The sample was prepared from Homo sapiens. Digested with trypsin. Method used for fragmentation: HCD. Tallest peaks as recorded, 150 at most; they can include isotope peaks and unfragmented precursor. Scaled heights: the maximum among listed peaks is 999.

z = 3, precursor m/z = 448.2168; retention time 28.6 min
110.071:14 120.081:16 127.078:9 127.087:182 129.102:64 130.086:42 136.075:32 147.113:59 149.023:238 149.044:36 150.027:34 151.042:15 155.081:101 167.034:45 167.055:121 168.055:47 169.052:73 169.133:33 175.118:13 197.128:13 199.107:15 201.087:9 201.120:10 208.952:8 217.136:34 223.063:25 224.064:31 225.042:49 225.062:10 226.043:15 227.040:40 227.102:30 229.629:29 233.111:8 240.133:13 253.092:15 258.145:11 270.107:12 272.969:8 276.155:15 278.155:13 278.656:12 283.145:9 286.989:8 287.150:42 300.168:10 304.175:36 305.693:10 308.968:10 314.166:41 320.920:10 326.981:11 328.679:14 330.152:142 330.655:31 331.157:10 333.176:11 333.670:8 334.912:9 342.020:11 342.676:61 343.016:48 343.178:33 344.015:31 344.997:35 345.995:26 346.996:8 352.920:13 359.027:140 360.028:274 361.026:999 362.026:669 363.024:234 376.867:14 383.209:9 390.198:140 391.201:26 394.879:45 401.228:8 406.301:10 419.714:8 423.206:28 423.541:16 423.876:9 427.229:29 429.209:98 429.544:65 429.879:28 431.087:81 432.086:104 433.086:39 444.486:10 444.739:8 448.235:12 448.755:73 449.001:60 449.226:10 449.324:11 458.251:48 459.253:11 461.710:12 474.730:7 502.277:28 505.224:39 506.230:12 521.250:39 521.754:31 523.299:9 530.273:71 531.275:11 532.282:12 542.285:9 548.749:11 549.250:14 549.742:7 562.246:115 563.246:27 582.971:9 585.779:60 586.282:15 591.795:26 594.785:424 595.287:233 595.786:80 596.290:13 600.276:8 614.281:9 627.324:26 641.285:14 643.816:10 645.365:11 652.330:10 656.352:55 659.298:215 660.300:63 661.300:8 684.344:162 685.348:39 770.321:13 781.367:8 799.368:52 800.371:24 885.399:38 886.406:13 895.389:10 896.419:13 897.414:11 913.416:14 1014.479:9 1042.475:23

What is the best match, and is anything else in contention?
GPFRPEPGDGGEK
Certainty: 0.99
Alternatives: none

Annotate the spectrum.
120.081 immonium F; 127.087 a2; 129.102 y1-H2O; 130.086 y1-NH3; 147.113 y1; 155.081 b2; 229.629 b4++; 258.145 y2-H2O; 270.107 int PGD; 276.155 y2; 278.155 b5++; 330.152 y7++; 330.655 y7++ iso1; 331.157 y7++ iso2; 333.176 y3; 333.670 b6-H2O++; 342.676 b6++; 343.178 b6++ iso1; 390.198 y4; 391.201 y4 iso1; 401.228 int PFR; 419.714 b8++; 429.209 y12+++; 429.544 y12+++ iso1; 429.879 y12+++ iso2; 458.251 b4; 459.253 b4 iso1; 505.224 y5; 506.230 y5 iso1; 521.250 y10++; 521.754 y10++ iso1; 530.273 int FRPE; 531.275 int FRPE iso1; 562.246 y6; 563.246 y6 iso1; 585.779 y11-H2O++; 586.282 y11-H2O++ iso1; 594.785 y11++; 595.287 y11++ iso1; 595.786 y11++ iso2; 596.290 y11++ iso3; 627.324 int PFRPE; 641.285 y7-H2O; 656.352 a6; 659.298 y7; 660.300 y7 iso1; 661.300 y7 iso2; 684.344 b6; 685.348 b6 iso1; 885.399 y9; 886.406 y9 iso1